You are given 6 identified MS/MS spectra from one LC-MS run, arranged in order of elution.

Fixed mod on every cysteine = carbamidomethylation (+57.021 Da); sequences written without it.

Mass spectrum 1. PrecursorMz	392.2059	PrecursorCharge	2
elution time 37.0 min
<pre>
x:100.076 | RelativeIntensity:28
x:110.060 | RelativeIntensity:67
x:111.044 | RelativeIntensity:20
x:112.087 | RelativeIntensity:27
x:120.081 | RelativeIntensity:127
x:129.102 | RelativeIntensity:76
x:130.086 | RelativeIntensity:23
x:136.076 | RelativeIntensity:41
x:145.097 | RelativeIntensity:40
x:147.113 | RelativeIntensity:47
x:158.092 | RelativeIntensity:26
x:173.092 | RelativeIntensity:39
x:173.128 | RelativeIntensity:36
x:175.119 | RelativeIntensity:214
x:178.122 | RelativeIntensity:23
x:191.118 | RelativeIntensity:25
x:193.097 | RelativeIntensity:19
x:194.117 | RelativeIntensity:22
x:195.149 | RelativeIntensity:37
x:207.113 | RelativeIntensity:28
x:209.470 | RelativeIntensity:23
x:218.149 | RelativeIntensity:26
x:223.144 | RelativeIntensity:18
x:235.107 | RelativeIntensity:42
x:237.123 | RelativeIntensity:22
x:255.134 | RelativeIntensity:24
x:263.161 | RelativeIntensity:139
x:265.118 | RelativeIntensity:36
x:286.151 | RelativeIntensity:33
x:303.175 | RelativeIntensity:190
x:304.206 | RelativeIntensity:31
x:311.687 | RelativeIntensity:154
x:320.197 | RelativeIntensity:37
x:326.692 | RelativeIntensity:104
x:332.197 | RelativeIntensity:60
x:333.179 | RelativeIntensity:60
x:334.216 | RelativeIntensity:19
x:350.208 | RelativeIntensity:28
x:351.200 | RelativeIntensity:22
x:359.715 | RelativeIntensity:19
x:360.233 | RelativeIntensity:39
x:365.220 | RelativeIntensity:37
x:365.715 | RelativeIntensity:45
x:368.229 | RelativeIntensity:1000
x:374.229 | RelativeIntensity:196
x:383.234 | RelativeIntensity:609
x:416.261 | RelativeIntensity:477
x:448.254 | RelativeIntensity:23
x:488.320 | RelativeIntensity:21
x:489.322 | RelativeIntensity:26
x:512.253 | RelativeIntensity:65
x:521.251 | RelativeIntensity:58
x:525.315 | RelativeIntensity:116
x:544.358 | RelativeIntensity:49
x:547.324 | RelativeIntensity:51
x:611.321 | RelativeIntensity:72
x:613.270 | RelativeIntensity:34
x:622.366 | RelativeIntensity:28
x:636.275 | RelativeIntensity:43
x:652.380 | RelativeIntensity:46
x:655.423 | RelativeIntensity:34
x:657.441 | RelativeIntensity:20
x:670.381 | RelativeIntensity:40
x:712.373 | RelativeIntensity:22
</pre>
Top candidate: ATVM(ox)FAK
Conf.: high
Other contenders: none
Fragment matches: 120.081 (F immonium) | 129.102 (y1-18) | 611.321 (y5) | 512.253 (y4) | 547.324 (y5-64) | 147.113 (y1) | 145.097 (a2) | 173.092 (b2) | 365.220 (y3) | 218.149 (y2) | 130.086 (y1-17) | 448.254 (y4-64) | 712.373 (y6)

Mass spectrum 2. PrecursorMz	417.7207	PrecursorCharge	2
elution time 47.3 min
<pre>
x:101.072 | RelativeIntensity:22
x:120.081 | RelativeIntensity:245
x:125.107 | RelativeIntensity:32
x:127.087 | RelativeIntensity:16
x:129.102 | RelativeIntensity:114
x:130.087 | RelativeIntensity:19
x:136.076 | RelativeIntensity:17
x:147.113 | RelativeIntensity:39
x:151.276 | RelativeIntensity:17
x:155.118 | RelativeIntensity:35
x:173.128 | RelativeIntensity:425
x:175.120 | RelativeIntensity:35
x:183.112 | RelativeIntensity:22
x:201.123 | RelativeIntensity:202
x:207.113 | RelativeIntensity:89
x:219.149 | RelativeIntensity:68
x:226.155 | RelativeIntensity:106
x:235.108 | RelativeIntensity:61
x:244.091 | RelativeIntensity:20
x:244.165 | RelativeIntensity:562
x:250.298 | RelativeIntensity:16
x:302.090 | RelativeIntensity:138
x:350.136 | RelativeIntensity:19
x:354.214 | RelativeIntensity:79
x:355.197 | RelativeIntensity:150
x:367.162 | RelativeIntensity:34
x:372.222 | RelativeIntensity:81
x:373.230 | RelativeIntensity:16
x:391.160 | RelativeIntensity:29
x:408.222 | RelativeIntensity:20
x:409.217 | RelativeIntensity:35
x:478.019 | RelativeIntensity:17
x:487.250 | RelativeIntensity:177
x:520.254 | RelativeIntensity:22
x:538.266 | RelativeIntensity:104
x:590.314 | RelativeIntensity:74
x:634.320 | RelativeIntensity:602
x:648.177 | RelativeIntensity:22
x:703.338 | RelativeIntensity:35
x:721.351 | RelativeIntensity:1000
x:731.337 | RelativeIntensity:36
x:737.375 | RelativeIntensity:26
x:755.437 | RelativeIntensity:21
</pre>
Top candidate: LSFDQPK
Conf.: very high
Other contenders: none
Fragment matches: 721.351 (y6) | 634.320 (y5) | 244.165 (y2) | 173.128 (a2) | 120.081 (F immonium) | 201.123 (b2) | 487.250 (y4) | 355.197 (y3-17) | 129.102 (y1-18) | 226.155 (y2-18) | 207.113 (internal-SF-28) | 372.222 (y3) | 354.214 (y3-18) | 235.108 (internal-SF) | 147.113 (y1) | 703.338 (y6-18) | 391.160 (internal-FDQ) | 183.112 (b2-18) | 101.072 (Q immonium) | 244.091 (internal-DQ) | 350.136 (internal-SFD) | 130.087 (y1-17)

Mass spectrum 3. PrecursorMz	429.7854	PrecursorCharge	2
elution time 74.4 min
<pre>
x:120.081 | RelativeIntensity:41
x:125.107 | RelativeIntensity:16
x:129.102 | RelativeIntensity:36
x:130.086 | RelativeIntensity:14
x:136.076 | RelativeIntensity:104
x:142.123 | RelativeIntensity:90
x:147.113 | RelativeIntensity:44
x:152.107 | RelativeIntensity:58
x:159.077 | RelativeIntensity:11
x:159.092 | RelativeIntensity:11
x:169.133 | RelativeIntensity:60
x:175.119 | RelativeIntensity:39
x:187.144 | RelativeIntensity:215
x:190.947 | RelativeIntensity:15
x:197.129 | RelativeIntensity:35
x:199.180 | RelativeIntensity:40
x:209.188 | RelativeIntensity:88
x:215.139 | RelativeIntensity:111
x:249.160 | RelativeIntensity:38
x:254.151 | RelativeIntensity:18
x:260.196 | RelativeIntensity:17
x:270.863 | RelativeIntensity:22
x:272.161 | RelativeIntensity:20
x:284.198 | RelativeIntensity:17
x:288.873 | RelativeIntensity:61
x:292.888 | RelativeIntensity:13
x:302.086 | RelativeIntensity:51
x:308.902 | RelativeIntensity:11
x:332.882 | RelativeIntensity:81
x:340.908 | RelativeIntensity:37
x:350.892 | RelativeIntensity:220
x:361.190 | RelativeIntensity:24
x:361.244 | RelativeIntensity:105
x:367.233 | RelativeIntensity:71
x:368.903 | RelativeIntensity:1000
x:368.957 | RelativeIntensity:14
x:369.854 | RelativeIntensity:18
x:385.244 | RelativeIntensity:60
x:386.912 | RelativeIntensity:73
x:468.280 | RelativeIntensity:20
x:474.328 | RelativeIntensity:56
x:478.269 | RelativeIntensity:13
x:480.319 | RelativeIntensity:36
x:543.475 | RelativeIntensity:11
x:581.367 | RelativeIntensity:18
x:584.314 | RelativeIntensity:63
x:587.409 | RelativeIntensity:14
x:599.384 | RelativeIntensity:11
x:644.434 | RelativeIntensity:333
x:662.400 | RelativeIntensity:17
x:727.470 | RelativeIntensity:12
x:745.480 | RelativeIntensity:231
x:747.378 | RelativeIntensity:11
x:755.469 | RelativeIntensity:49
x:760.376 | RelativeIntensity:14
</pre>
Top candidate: LTGLITIK
Conf.: very high
Other contenders: none
Fragment matches: 644.434 (y6) | 745.480 (y7) | 187.144 (a2) | 215.139 (b2) | 361.244 (y3) | 367.233 (b4-18) | 385.244 (b4) | 474.328 (y4) | 147.113 (y1) | 480.319 (b5-18) | 129.102 (y1-18) | 197.129 (b2-18) | 272.161 (b3) | 581.367 (b6-18) | 254.151 (b3-18) | 260.196 (y2) | 284.198 (internal-GLI) | 587.409 (y5) | 130.086 (y1-17) | 727.470 (y7-18)

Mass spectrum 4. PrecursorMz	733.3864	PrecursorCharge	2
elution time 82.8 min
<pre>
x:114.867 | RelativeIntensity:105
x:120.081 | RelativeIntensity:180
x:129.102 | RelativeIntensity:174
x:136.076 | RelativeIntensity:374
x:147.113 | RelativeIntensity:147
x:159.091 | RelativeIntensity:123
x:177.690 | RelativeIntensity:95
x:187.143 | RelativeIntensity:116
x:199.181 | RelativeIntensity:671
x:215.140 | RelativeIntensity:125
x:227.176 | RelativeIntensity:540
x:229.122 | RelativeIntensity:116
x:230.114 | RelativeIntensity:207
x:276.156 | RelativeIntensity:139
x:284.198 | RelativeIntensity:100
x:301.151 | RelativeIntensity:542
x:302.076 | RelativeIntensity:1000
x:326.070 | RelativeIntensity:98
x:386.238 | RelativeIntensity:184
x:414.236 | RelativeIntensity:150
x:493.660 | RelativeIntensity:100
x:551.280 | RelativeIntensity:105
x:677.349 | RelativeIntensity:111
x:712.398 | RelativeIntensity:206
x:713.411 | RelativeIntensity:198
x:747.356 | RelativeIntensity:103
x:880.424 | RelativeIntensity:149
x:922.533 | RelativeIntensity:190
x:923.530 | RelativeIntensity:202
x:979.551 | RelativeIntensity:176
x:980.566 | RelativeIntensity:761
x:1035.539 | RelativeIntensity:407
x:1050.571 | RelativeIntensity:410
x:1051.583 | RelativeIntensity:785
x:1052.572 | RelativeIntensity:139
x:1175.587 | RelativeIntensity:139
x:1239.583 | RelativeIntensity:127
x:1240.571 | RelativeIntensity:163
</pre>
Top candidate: ILGM(ox)GDM(ox)LTLIEK
Conf.: high
Other contenders: none
Fragment matches: 199.181 (a2) | 227.176 (b2) | 1035.539 (y9) | 129.102 (y1-18) | 147.113 (y1) | 276.156 (y2) | 284.198 (b3)

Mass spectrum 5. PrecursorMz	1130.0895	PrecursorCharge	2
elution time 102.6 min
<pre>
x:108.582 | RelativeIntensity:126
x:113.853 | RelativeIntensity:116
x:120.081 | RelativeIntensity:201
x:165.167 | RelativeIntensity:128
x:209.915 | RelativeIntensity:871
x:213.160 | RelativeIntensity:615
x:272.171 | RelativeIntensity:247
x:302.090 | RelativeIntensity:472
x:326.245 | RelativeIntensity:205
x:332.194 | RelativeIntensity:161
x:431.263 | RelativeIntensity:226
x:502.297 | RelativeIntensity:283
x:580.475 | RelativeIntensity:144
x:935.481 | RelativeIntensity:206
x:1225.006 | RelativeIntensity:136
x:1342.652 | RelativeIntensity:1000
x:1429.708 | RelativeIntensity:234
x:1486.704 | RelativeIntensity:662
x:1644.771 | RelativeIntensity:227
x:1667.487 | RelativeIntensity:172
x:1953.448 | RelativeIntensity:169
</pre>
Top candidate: IVIFAAGTGSPYFSTDTTAALR
Conf.: high
Other contenders: none
Fragment matches: 1342.652 (y12) | 1486.704 (y14) | 213.160 (b2) | 1429.708 (y13) | 1644.771 (y16) | 431.263 (internal-VIFA) | 935.481 (y9) | 326.245 (b3) | 120.081 (F immonium)

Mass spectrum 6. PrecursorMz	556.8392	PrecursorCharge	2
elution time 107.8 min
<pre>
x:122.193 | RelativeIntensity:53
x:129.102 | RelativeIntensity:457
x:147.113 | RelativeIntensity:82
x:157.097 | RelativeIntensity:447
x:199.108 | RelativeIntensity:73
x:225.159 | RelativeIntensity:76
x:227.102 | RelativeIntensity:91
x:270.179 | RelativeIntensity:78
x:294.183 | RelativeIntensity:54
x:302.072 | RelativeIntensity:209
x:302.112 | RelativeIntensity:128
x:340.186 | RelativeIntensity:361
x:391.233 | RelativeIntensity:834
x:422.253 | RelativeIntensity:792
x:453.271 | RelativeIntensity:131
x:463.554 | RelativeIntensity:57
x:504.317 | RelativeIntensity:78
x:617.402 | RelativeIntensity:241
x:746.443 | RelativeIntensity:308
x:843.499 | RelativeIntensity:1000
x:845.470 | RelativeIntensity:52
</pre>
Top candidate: GVLPELLPFK
Conf.: very high
Other contenders: none
Fragment matches: 843.499 (y7) | 391.233 (y3) | 422.253 (y7^2+) | 129.102 (a2) | 157.097 (b2) | 340.186 (internal-LPE) | 746.443 (y6) | 617.402 (y5) | 453.271 (internal-LPEL) | 227.102 (internal-PE) | 147.113 (y1) | 270.179 (b3) | 504.317 (y4) | 199.108 (internal-PE-28) | 294.183 (y2)

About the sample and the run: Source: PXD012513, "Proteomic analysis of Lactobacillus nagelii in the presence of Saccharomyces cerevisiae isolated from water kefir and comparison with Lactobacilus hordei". Sample details: organism: Liquorilactobacillus hordei; strain: TMW 1.1822; material: whole culture cells; treatment: none (single culture); time: 10 hour; medium: water kefir medium. Proteins were subjected to digestion with trypsin. The spectra come from Q Exactive HF, and fragmentation was by HCD.